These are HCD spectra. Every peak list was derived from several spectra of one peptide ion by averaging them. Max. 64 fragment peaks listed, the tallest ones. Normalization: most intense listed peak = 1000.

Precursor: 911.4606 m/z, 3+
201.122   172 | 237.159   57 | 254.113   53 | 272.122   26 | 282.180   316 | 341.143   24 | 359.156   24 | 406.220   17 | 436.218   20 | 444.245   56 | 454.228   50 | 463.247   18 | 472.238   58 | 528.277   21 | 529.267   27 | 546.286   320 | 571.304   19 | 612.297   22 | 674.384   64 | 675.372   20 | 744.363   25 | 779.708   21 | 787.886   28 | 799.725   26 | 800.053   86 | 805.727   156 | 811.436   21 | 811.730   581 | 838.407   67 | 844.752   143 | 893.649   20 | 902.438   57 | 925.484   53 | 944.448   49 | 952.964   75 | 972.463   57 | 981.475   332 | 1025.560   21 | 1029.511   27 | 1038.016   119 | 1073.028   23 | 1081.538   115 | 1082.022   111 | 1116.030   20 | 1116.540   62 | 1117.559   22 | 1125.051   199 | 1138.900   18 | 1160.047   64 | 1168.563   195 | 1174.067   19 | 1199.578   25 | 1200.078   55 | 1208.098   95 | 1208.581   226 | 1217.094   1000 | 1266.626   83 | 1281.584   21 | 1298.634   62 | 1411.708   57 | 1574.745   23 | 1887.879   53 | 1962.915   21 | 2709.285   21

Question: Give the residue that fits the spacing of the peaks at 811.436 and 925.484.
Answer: Observed difference: 114.048. Matching residue: asparagine (N). Residue mass: 114.043.

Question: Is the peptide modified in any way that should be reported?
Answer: Yes. To be listed: carbamidomethylation on C15.

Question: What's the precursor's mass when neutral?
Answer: 2731.360 Da, calculated as (m/z − 1.00728) × 3.

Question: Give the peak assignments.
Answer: y5 = 546.286, y6 +K = 674.384, y7 +H = 811.436, y7^2 = 406.220, y8 +N = 925.484, y8^2 = 463.247, y11 +C(+57.02)NV = 1298.634, y12 +I = 1411.708, y13 +Y = 1574.745, y13^2 = 787.886, y14^2 +T = 838.407, y15^2 +Q = 902.438, y16^2 +T = 952.964, y17^2 +G = 981.475, y18^2 +L = 1038.016, y19^2 +S = 1081.538, y20^2 +S = 1125.051, y21^2 +S = 1168.563, y22^2 +P = 1217.094, y22^3 = 811.730, y23^2 +V = 1266.626, y23^3 = 844.752, b2 +VT = 201.122, b6 = 571.304, y5-H2O = 528.277, y5-NH3 = 529.267, y11-NH3 = 1281.584, y16-NH3 = 1887.879, y16-NH3^2 = 944.448, y17-H2O^2 = 972.463, y18-NH3^2 = 1029.511, y19-NH3^2 = 1073.028, y20-H2O^2 = 1116.030, y20-NH3^2 = 1116.540, y21-NH3^2 = 1160.047, y22-H2O^2 = 1208.098, y22-NH3^2 = 1208.581, b3-H2O = 282.180, int. PSS-H2O = 254.113, int. PSS = 272.122, int. PSSS = 359.156, int. PSSSL = 472.238, y19^2 iso1 = 1082.022

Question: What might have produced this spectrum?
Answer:
#1 VTVPSSSLGTQTYIC(+57.02)NVNHKPSNTK | high